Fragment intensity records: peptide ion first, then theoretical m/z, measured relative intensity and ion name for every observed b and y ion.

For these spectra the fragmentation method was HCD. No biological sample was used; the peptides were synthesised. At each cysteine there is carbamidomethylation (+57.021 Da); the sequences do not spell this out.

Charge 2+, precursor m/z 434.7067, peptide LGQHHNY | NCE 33
171.113 290 b2
182.081 480 y1
285.625 40 y4++
287.148 70 b5++
296.124 210 y2
299.171 70 b3
344.170 160 b6++
349.654 30 y5++
378.165 579 y6++
433.183 909 y3
436.230 160 b4
570.242 549 y4
573.289 280 b5
687.332 110 b6
698.300 80 y5
755.322 999 y6

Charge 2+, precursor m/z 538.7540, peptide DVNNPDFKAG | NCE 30
147.076 150 y2
215.103 410 b2
275.171 260 y3
317.663 130 y6++
329.146 270 b3
422.240 210 y4
431.706 50 y8++
443.188 150 b4
537.267 80 y5
634.320 999 y6
655.268 20 b6
748.362 190 y7
802.337 30 b7
862.405 400 y8

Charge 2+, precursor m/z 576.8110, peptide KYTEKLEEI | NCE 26
132.102 163 y1
261.145 128 y2
292.166 256 b2
390.187 58 y3
393.213 58 b3
446.742 81 b7++
503.271 81 y4
511.264 709 b8++
522.256 174 b4
631.366 139 y5
650.351 151 b5
760.409 116 y6
763.435 198 b6
861.456 860 y7
892.477 372 b7
1021.520 139 b8
1024.520 999 y8